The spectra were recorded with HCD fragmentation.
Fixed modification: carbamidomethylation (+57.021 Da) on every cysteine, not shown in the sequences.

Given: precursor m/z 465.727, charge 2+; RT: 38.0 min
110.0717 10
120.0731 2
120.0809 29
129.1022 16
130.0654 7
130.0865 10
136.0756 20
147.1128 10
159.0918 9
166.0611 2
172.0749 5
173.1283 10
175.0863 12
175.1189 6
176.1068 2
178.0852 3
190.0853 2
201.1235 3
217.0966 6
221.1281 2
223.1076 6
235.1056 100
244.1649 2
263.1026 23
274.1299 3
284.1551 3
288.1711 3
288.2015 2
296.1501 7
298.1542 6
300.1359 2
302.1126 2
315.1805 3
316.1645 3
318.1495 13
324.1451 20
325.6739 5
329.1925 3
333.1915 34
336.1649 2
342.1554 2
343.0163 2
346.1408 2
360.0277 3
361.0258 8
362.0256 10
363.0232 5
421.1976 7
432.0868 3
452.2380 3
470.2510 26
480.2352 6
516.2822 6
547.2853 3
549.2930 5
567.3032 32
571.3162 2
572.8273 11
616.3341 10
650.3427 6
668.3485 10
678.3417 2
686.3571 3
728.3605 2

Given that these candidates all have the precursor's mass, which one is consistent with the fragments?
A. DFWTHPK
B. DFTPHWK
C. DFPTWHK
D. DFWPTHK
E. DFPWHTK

(B)

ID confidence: very high
Peaks accounted for:
ion	m/z
y1	147.11
y2	333.19
y3	470.25
y4	567.30
y4++	284.16
y5	668.35
b2	263.10
y1-H2O	129.10
y1-NH3	130.09
y2-H2O	315.18
y2-NH3	316.16
y3-H2O	452.24
y4-H2O	549.29
y5-H2O	650.34
y5-H2O++	325.67
b3-H2O	346.14
a2	235.11
internal HW-CO	296.15
internal HW	324.15
internal TPH	336.16
internal PHW	421.20
imm(H)	110.07
imm(F)	120.08
imm(W)	159.09